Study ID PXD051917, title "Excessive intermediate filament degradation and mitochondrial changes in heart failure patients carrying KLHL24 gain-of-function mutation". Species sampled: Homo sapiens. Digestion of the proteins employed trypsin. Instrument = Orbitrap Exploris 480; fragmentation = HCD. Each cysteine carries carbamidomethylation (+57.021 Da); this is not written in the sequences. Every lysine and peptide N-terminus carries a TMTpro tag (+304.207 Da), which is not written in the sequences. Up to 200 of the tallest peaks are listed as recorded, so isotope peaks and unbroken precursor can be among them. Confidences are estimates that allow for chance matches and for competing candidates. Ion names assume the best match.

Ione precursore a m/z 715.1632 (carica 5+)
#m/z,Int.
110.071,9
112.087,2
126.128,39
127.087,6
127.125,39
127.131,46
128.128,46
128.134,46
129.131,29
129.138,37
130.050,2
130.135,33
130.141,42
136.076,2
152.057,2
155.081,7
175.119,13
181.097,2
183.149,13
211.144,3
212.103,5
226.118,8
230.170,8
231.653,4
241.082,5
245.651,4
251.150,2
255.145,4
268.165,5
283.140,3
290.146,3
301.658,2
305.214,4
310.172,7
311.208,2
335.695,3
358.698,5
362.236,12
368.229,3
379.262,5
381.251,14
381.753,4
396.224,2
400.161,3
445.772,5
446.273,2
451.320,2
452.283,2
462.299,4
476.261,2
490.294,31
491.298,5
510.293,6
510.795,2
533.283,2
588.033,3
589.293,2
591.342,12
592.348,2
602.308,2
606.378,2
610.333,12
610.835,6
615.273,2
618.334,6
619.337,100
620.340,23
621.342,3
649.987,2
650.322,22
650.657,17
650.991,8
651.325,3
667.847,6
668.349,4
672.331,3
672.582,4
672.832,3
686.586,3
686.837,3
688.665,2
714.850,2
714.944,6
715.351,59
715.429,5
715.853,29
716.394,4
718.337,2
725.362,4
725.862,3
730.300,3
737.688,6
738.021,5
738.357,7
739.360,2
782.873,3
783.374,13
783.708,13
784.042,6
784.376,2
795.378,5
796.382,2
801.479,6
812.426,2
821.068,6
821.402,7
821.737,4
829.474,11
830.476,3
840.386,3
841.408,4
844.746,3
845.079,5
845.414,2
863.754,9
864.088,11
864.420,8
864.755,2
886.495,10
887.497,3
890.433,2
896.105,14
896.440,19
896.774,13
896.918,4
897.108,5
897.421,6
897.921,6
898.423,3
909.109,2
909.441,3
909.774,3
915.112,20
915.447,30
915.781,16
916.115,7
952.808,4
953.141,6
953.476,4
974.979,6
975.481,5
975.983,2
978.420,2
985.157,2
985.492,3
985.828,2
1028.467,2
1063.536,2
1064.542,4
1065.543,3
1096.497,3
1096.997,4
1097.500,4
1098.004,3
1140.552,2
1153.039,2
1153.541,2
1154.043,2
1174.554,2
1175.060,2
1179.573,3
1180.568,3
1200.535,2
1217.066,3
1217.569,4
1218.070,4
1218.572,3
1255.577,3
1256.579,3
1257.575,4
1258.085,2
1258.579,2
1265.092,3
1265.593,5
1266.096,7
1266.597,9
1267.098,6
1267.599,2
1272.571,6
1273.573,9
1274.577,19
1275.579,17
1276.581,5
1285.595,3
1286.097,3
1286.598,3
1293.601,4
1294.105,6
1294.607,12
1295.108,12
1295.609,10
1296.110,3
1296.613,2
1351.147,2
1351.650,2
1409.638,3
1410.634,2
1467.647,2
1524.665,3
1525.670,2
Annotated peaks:
m/z 175.12: y1
m/z 381.25: y4++
m/z 445.77: y5++
m/z 510.29: y6++
m/z 610.33: y8++
m/z 667.85: y9++
m/z 725.36: y10++
m/z 782.87: y11++
m/z 840.39: y12++
m/z 974.98: y14++
m/z 650.32: y14+++
m/z 688.67: y15+++
m/z 737.69: y16+++
m/z 1174.55: y17++
m/z 783.37: y17+++
m/z 821.07: y18+++
m/z 844.75: y19+++
m/z 863.75: y20+++
m/z 896.11: y21+++
m/z 915.11: y22+++
m/z 952.81: y23+++
m/z 985.16: y24+++
m/z 362.24: b1
m/z 490.29: b2
m/z 619.34: b3
m/z 829.47: b5
m/z 886.50: b6
m/z 812.43: b13++
m/z 602.31: b3-NH3
m/z 462.30: a2
m/z 591.34: a3
m/z 801.48: a5
m/z 127.09: int(GP-CO)
m/z 155.08: int(GP)
m/z 183.15: int(PL-CO)
m/z 211.14: int(PL)
m/z 212.10: int(GPG)
m/z 226.12: int(PGA)
m/z 251.15: int(LH)
m/z 268.17: int(PLG)
m/z 283.14: int(GPGA)
m/z 400.16: int(HFD)
m/z 476.26: int(PGALH)
m/z 110.07: imm. H
m/z 112.09: imm. R-NH3
m/z 305.21: cleaved tag
m/z 126.13: tag reporter
m/z 127.13: tag reporter
m/z 127.13: tag reporter
m/z 128.13: tag reporter
m/z 128.13: tag reporter
m/z 129.13: tag reporter
m/z 129.14: tag reporter
m/z 130.14: tag reporter
m/z 130.14: tag reporter
m/z 381.75: y4++ isotope
m/z 446.27: y5++ isotope
m/z 491.30: b2 isotope
m/z 510.80: y6++ isotope
m/z 592.35: a3 isotope
m/z 610.84: y8++ isotope
m/z 620.34: b3 isotope
m/z 621.34: b3 2nd isotope
m/z 650.66: y14+++ isotope
m/z 650.99: y14+++ 2nd isotope
m/z 651.33: y14+++ 3rd isotope
m/z 668.35: y9++ isotope
m/z 725.86: y10++ isotope
m/z 738.02: y16+++ isotope
m/z 738.36: y16+++ 2nd isotope
m/z 783.71: y17+++ isotope
m/z 784.04: y17+++ 2nd isotope
m/z 784.38: y17+++ 3rd isotope
m/z 821.40: y18+++ isotope
m/z 821.74: y18+++ 2nd isotope
m/z 830.48: b5 isotope
m/z 845.08: y19+++ isotope
m/z 845.41: y19+++ 2nd isotope
m/z 864.09: y20+++ isotope
m/z 864.42: y20+++ 2nd isotope
m/z 864.76: y20+++ 3rd isotope
m/z 887.50: b6 isotope
m/z 896.44: y21+++ isotope
m/z 896.77: y21+++ 2nd isotope
m/z 897.11: y21+++ 3rd isotope
m/z 915.45: y22+++ isotope
m/z 915.78: y22+++ 2nd isotope
m/z 916.12: y22+++ 3rd isotope
m/z 953.14: y23+++ isotope
m/z 953.48: y23+++ 2nd isotope
m/z 975.48: y14++ isotope
m/z 975.98: y14++ 2nd isotope
m/z 985.49: y24+++ isotope
m/z 985.83: y24+++ 2nd isotope
m/z 1175.06: y17++ isotope
Best candidate: GQEPLGPGALHFDLRDDDDAEEEGPKR, 99%
Modifications: only the fixed ones
Theoretical neutral mass: 3570.7836 Da
Mass error: -1.1 ppm
Explained intensity: 69%
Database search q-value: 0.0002
Protein match: Ribosome quality control complex subunit TCF25 (TCF25, Q9BQ70)
Location: 15-41
Measured neutral mass: 3570.780 Da
Residues the ladder does not order: L14-R15, A20-E21, G24-K26